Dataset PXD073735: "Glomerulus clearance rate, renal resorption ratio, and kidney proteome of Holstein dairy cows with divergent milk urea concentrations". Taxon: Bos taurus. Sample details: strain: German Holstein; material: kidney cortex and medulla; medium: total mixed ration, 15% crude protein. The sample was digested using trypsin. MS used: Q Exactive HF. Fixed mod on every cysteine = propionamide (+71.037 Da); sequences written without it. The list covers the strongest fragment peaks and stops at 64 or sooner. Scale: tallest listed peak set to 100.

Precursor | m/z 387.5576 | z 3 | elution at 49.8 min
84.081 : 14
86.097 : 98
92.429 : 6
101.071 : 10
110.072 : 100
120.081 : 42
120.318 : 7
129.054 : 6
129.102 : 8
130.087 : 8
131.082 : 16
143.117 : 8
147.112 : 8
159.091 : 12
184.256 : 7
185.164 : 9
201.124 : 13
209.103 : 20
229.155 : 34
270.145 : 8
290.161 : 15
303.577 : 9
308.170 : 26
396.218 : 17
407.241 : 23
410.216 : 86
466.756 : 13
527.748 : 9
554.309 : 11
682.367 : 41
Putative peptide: HAVVFQHIPL
Estimated confidence: near certain, 99%
Monoisotopic mass: 1159.6502 Da; Precursor mass error: +0.7 ppm; Explained intensity: 76%; Source protein: Serine/threonine-protein phosphatase CPPED1 (CPPED1, Q58DC0); Precursor neutral mass: 1159.651 Da; Stretches of unproven order: H1-A2, P9-L10
Peak labels:
84.081 : 14 ?
86.097 : 98 imm L/I
92.429 : 6 ?
101.071 : 10 imm Q
110.072 : 100 imm H
120.081 : 42 imm F
120.318 : 7 ?
129.054 : 6 ?
129.102 : 8 ?
130.087 : 8 ?
131.082 : 16 ?
143.117 : 8 ?
147.112 : 8 ?
159.091 : 12 ?
184.256 : 7 ?
185.164 : 9 ?
201.124 : 13 ?
209.103 : 20 b2
229.155 : 34 y2
270.145 : 8 ?
290.161 : 15 b3-H2O
303.577 : 9 ?
308.170 : 26 b3
396.218 : 17 ?
407.241 : 23 b4
410.216 : 86 b7++
466.756 : 13 b8++
527.748 : 9 ?
554.309 : 11 b5
682.367 : 41 b6